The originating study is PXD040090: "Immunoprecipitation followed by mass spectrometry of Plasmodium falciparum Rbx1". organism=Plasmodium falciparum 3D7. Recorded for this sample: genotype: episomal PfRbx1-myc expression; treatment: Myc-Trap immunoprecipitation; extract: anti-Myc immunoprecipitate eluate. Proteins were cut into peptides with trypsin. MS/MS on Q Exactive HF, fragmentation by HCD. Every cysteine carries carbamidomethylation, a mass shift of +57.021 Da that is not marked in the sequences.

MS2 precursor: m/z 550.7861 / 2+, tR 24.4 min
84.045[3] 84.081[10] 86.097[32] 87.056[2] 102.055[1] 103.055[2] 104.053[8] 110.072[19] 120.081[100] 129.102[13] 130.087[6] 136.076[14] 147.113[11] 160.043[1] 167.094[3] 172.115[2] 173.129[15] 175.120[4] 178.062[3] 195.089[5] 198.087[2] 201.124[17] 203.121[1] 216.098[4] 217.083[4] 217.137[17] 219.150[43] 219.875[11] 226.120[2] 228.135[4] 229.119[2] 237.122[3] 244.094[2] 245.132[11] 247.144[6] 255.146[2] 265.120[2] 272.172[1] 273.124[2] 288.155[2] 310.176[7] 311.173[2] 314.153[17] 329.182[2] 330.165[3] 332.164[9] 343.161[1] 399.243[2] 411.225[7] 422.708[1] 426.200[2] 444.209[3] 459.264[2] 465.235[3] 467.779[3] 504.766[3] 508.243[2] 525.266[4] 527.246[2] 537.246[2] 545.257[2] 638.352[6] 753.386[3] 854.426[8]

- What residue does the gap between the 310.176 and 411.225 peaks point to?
  With a residue mass of 101.048, threonine (T) matches the gap of 101.049.

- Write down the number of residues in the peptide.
  9 residues in total.

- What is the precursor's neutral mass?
  1099.558 Da, obtained as 2 × (m/z − 1.00728).

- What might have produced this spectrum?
  1. FVTDLNTYK (0.99)

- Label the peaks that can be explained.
  - 147.113: y1
- 310.176: y2
- 411.225: y3
- 525.266: y4
- 638.352: y5
- 753.386: y6
- 854.426: y7
- 247.144: b2
- 129.102: y1-H2O
- 130.087: y1-NH3
- 508.243: y4-NH3
- 219.150: a2
- 173.129: internal VT-CO
- 198.087: internal NT-H2O
- 201.124: internal VT
- 216.098: internal NT
- 217.083: internal TD
- 228.135: internal LN
- 229.119: internal DL
- 237.122: internal TY-CO
- 265.120: internal TY
- 311.173: internal LNT-H2O
- 329.182: internal LNT
- 330.165: internal TDL
- 343.161: internal DLN
- 444.209: internal TDLN
- 84.081: Imm-K-NH3
- 86.097: Imm-L/I
- 87.056: Imm-N
- 120.081: Imm-F
- 136.076: Imm-Y

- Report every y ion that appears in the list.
  y1, y2, y3, y4, y5, y6 and y7.

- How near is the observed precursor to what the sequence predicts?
  m/z (calc) = 550.7848; error = +2.4 ppm.

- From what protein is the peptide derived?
  Acyl-CoA synthetase (PF3D7_0619500, C6KT35), residues 20 to 28.